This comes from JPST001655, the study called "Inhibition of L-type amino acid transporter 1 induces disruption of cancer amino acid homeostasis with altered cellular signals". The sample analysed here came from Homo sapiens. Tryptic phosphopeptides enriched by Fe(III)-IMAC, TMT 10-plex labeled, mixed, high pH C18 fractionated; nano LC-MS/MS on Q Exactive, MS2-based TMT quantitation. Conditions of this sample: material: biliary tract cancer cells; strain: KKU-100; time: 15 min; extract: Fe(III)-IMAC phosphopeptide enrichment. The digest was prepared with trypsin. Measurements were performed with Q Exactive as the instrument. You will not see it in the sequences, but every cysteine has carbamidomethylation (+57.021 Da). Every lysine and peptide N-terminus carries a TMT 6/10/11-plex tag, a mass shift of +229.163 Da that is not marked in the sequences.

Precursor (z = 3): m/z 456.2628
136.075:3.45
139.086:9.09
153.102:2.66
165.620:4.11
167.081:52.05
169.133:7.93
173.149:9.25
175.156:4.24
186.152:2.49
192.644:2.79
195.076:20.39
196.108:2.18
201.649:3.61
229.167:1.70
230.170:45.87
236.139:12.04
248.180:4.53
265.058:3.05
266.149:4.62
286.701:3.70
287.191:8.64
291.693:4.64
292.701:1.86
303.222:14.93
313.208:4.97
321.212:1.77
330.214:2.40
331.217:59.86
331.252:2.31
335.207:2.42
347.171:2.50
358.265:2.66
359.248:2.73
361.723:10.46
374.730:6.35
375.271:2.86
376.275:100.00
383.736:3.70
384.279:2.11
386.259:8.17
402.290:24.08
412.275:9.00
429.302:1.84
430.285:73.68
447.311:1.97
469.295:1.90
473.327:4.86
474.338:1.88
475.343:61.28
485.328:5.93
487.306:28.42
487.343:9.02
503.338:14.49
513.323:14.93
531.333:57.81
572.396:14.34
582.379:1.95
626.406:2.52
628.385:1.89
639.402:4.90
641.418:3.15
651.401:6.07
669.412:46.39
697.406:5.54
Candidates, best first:
1. AALPDLT[+79.9663]K, 95%
Source protein: DnaJ homolog subfamily C member 3 (DNAJC3, Q13217); Species: Homo sapiens; Observed mass: 1365.767 Da; Order taken from the database: A1-L3, L6-T7
Peak assignments:
136.075:3.45 ?
139.086:9.09 ?
153.102:2.66 ?
165.620:4.11 ?
167.081:52.05 ?
169.133:7.93 ?
173.149:9.25 ?
175.156:4.24 ?
186.152:2.49 ?
192.644:2.79 ?
195.076:20.39 ?
196.108:2.18 ?
201.649:3.61 ?
229.167:1.70 ?
230.170:45.87 cleaved tag
236.139:12.04 ?
248.180:4.53 ?
265.058:3.05 ?
266.149:4.62 ?
286.701:3.70 y3-98^2+
287.191:8.64 ?
291.693:4.64 ?
292.701:1.86 ?
303.222:14.93 ?
313.208:4.97 ?
321.212:1.77 ?
330.214:2.40 ?
331.217:59.86 ?
331.252:2.31 ?
335.207:2.42 ?
347.171:2.50 ?
358.265:2.66 y1-18
359.248:2.73 y1-17
361.723:10.46 ?
374.730:6.35 ?
375.271:2.86 ?
376.275:100.00 y1
383.736:3.70 ?
384.279:2.11 ?
386.259:8.17 ?
402.290:24.08 ?
412.275:9.00 ?
429.302:1.84 ?
430.285:73.68 ?
447.311:1.97 ?
469.295:1.90 ?
473.327:4.86 ?
474.338:1.88 ?
475.343:61.28 ?
485.328:5.93 b3
487.306:28.42 ?
487.343:9.02 ?
503.338:14.49 ?
513.323:14.93 ?
531.333:57.81 ?
572.396:14.34 y3-98
582.379:1.95 b4
626.406:2.52 ?
628.385:1.89 ?
639.402:4.90 ?
641.418:3.15 ?
651.401:6.07 ?
669.412:46.39 a5
697.406:5.54 b5